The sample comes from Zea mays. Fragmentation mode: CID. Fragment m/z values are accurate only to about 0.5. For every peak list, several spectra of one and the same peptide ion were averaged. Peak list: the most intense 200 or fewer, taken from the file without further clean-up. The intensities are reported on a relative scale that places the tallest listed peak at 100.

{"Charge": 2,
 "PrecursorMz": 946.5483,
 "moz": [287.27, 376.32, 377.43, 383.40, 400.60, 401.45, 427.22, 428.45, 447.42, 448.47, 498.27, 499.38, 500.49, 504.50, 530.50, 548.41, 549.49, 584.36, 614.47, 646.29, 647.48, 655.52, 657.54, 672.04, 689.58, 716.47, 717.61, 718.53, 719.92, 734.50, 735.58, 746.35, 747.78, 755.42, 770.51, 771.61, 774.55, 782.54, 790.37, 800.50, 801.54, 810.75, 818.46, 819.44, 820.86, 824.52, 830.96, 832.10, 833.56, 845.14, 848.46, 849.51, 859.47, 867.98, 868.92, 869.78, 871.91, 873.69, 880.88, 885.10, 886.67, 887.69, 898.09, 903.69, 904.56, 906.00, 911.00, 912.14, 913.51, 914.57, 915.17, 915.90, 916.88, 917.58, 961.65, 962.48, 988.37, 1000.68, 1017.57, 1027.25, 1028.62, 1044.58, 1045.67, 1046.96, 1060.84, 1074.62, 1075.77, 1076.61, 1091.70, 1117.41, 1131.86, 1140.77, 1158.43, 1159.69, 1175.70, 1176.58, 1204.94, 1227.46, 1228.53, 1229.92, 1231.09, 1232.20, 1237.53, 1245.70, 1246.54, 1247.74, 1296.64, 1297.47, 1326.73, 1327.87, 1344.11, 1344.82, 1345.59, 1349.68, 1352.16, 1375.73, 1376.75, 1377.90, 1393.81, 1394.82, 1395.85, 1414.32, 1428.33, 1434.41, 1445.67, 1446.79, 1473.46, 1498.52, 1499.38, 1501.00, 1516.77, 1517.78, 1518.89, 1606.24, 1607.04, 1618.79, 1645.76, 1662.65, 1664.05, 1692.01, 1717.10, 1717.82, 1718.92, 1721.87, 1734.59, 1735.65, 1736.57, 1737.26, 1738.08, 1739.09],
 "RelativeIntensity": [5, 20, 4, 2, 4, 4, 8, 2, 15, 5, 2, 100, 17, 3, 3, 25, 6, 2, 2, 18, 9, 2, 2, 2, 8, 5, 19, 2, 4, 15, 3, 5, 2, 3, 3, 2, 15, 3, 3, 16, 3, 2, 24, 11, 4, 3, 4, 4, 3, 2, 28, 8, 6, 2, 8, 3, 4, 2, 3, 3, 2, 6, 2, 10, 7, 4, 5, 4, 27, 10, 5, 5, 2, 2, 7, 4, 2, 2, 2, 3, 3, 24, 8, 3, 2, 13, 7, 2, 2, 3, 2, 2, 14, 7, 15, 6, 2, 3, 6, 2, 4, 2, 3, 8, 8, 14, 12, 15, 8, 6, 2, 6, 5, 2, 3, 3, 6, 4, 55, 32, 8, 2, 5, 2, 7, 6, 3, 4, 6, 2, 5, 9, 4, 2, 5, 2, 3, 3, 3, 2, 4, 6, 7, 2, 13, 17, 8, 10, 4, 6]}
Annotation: b3+ at 499.38; y11+ at 1393.81; y11+ isotope at 1394.82; y6+ at 848.46; b7-H2O+ at 913.51; y3+ at 548.41; b8+ at 1044.58; b6+ at 818.46; y1+ at 376.32; b4+ at 646.29; b3+ isotope at 500.49; b6-H2O+ at 800.50; y2+ at 447.42; y5+ at 734.50; y9+ at 1175.70; y8+ at 1074.62; b6+ isotope at 819.44; b7-H2O+ isotope at 914.57; y4+ at 647.48; b11-H2O+ at 1326.73; b8+ isotope at 1045.67; b10+ at 1245.70; y6+ isotope at 849.51; y7+ at 961.65; y8+ isotope at 1075.77; y9+ isotope at 1176.58; b11-H2O+ isotope at 1327.87; b11+ at 1344.82; y3+ isotope at 549.49; b1+ at 287.27; y5-H2O+ at 716.47; b13+ at 1516.77; y2+ isotope at 448.47; y7+ isotope at 962.48; y1+ isotope at 377.43; b6-H2O+ isotope at 801.54; y11-H2O+ at 1375.73; y5+ isotope at 735.58; a6+ at 790.37
Plausible peptides:
#1 [+229.1629]-GPDFATIINSVTAK[+229.1629] 99%
Modifications: a TMT 6/10/11-plex tag on the N-terminus and a TMT 6/10/11-plex tag on K14
Elemental formula: C80[13C]8H144N18[15N]2O25
Share of listed intensity explained: 53%